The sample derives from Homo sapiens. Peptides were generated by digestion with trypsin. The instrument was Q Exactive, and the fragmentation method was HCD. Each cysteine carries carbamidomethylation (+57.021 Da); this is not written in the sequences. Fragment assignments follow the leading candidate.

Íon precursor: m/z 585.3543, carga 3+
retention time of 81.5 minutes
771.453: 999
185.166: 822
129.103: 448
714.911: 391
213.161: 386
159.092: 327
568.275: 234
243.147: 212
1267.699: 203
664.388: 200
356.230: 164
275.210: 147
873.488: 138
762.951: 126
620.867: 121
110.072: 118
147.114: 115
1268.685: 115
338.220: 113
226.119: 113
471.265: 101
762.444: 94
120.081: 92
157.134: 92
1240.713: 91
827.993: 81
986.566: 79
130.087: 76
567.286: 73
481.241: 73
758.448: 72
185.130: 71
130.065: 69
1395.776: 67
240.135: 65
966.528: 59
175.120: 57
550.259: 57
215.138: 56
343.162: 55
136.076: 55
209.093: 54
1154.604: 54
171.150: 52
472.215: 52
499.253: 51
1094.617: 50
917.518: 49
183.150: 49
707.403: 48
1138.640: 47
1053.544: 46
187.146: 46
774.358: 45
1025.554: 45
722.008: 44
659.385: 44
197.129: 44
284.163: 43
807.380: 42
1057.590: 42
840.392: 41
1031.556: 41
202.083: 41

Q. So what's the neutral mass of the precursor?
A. Multiplying (m/z − 1.00728) by 3 gives a neutral mass of 1753.041 Da.

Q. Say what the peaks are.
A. 147.11 is y1 +K, 275.21 is y2 +K, 917.52 is y7, 1240.71 is y10 +PLI, 620.87 is y10²⁺, 664.39 is y11²⁺ +S, 714.91 is y12²⁺ +T, 771.45 is y13²⁺ +L, 827.99 is y14²⁺ +I, 213.16 is b2 +VI, 129.10 is y1-H2O, 130.09 is y1-NH3, 762.44 is y13-H2O²⁺, 762.95 is y13-NH3²⁺, 185.17 is a2, 187.15 is int. LT-CO, 197.13 is int. LT-H2O, 215.14 is int. LT

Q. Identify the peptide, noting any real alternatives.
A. VILTSPLIRDELEKK
Confidence: very strong, 99%
Close rivals: none

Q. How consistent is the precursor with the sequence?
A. +3.5 ppm, based on a calculated m/z of 585.3523.